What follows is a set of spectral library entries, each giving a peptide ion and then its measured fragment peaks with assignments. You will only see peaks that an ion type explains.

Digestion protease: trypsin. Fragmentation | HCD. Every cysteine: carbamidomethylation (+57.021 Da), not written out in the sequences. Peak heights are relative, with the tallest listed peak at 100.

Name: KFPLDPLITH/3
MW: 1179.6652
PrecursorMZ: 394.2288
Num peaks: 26
84.080 34 imm(K-NH3)
86.096 100 imm(L/I)
88.039 28 imm(D)
110.071 40 imm(H)
120.080 44 imm(F)
156.076 87 y1
239.113 19 y2-H2O
257.123 36 y2
258.159 5 b2-H2O
276.170 7 b2
290.675 20 y5++
324.225 2 int(PLI)
326.170 26 int(PLD)
352.195 3 y3-H2O
356.195 5 b3-NH3
370.207 19 y3
373.221 7 b3
425.272 3 int(PLIT)
458.309 2 a4
469.279 5 b4-NH3
473.238 5 int(FPLD)
483.290 11 y4
486.306 5 b4
580.339 3 y5
583.319 2 b5-H2O
601.331 8 b5
Assignment confidence: 99%